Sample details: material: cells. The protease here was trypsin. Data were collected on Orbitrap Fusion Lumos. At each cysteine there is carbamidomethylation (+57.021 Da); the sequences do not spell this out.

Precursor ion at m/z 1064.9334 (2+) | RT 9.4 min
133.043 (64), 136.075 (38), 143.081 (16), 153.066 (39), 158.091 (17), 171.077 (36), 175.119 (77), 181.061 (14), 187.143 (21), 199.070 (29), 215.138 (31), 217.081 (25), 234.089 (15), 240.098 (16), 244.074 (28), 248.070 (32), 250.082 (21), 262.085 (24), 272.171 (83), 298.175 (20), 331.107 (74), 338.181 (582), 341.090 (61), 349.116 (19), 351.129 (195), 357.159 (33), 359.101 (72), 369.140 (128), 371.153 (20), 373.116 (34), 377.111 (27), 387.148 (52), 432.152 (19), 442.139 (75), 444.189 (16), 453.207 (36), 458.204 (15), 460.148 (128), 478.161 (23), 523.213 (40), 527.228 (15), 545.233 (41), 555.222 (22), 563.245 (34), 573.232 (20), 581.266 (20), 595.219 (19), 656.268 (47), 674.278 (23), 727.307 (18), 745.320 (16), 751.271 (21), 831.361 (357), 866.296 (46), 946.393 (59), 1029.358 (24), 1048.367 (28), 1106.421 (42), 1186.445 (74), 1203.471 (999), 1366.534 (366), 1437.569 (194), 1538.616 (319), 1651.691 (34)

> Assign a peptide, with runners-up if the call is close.
ESCTITAYPCDSYQDYR (0.99)

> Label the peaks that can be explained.
imm C(cam): 133.04
imm Y: 136.08
y1-NH3: 158.09
y1: 175.12
internal TI-CO: 187.14
b2-H2O: 199.07
internal TI: 215.14
b2: 217.08
internal CT-CO: 234.09
internal CT-H2O: 244.07
internal SC: 248.07
internal CT: 262.09
y2: 338.18
a3: 349.12
b3-H2O: 359.10
internal PCD: 373.12
b3: 377.11
y3: 453.21
b4-H2O: 460.15
b4: 478.16
b5-H2O: 573.23
y4: 581.27
b6-H2O: 674.28
y5-NH3: 727.31
b7-H2O: 745.32
internal PCDSYQ: 751.27
y6: 831.36
y7: 946.39
y8: 1106.42
y9-NH3: 1186.45
y9: 1203.47
y10: 1366.53
y11: 1437.57
y12: 1538.62
y13: 1651.69

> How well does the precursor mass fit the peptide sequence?
Error in ppm: +0.4 (calculated m/z 1064.9330).

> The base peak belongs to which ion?
Peak at m/z 1203.471, assigned y9: the last 9 residues (PCDSYQDYR), charge 1+.

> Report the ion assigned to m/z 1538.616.
The annotation at m/z 1538.616 is y12, which stands for the last 12 residues (TAYPCDSYQDYR), charge 1+.